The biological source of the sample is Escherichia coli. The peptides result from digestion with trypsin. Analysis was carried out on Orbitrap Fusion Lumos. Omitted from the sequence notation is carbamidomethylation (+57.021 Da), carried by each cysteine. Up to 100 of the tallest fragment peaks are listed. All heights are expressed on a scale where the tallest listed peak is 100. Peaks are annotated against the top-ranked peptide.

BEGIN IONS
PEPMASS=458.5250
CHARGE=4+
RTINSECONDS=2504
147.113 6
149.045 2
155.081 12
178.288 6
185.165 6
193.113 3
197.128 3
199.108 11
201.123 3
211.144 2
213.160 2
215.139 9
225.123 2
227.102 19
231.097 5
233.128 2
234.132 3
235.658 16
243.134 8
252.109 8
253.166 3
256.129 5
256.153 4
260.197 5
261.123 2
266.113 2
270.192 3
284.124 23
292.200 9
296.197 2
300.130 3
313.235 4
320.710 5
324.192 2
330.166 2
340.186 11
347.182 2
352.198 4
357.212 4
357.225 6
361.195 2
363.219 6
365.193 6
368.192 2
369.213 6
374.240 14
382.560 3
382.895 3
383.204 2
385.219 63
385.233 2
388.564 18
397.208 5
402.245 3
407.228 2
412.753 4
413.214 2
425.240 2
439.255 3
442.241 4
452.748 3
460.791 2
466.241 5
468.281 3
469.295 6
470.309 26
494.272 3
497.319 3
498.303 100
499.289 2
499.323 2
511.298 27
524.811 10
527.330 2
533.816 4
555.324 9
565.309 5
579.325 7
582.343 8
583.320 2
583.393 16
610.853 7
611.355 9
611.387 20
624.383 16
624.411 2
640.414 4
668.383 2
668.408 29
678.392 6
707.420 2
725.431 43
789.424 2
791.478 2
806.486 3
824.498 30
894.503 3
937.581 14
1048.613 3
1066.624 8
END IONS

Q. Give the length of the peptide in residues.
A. Number of residues: 16.

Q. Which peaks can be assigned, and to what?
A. y1 = 147.113; y2 = 260.197; y3 = 374.240; y4 = 511.298; y4²⁺ = 256.153; y5 = 624.383; y6 = 725.431; y6²⁺ = 363.219; y7 = 824.498; y7²⁺ = 412.753; y8 = 937.581; y8²⁺ = 469.295; y9 = 1066.624; y9²⁺ = 533.816; y10²⁺ = 582.343; y10³⁺ = 388.564; y11²⁺ = 610.853; b2 = 270.192; b3 = 385.219; b3²⁺ = 193.113; b4 = 498.303; b5 = 611.387; b6 = 668.408; b8 = 894.503; y3-NH3 = 357.212; y4-NH3 = 494.272; y6-H2O = 707.420; y7-H2O = 806.486; y9-H2O = 1048.613; y9-H2O²⁺ = 524.811; b2-NH3 = 253.166; b3-NH3 = 368.192; a3 = 357.225; a4 = 470.309; a5 = 583.393; a6 = 640.414; GP internal = 155.081; LV-CO internal = 185.165; TL-H2O internal = 197.128; PE-CO internal = 199.108; VT internal = 201.123; LV internal = 213.160; TL internal = 215.139; EL-H2O internal = 225.123; PE internal = 227.102; EL internal = 243.134; HN internal = 252.109; GPE-H2O internal = 266.113; GPE internal = 284.124; PEL internal = 340.186; TLH internal = 352.198; LHN internal = 365.193; IGPE internal = 397.208; PELV internal = 439.255; TLHN internal = 466.241; y11²⁺ isotope = 611.355

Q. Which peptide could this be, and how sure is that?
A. IRDIIGPELVTLHNLK
Posterior probability: 99%

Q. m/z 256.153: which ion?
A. For m/z 256.153, the assignment is y4²⁺: the last 4 residues (HNLK), charge 2+.

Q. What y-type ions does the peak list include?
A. y1, y2, y3, y4, y5, y6, y7, y8, y9, y10 and y11.

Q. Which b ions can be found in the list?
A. b2, b3, b4, b5, b6 and b8.